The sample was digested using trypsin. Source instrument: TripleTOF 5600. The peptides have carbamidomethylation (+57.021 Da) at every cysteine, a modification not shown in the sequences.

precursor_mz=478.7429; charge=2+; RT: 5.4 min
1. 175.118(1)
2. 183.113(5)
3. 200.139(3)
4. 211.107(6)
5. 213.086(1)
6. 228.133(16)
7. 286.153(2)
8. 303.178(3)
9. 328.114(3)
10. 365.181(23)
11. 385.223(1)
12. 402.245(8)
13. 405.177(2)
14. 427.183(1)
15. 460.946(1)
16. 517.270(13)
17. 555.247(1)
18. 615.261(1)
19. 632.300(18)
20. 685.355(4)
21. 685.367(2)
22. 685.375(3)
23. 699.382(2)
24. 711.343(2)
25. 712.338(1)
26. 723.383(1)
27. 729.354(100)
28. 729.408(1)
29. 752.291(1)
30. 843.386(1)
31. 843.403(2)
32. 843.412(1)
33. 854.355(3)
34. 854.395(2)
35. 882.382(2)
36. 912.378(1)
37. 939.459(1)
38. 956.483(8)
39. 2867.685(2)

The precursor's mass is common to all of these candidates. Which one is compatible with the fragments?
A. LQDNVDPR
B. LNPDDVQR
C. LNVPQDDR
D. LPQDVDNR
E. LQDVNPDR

Candidate B. The b and y ion matches total 2 for A, 10 for B, 6 for C, 2 for D and 2 for E.

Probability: 0.99
Identified fragments: {"175.118": "y1", "303.178": "y2", "402.245": "y3", "517.270": "y4", "632.300": "y5", "729.354": "y6", "365.181": "y6++", "843.403": "y7", "228.133": "b2", "555.247": "b5", "286.153": "y2-NH3", "385.223": "y3-NH3", "711.343": "y6-H2O", "712.338": "y6-NH3", "211.107": "b2-NH3", "200.139": "a2", "956.483": "parent", "213.086": "internal PD", "328.114": "internal PDD", "427.183": "internal PDDV"}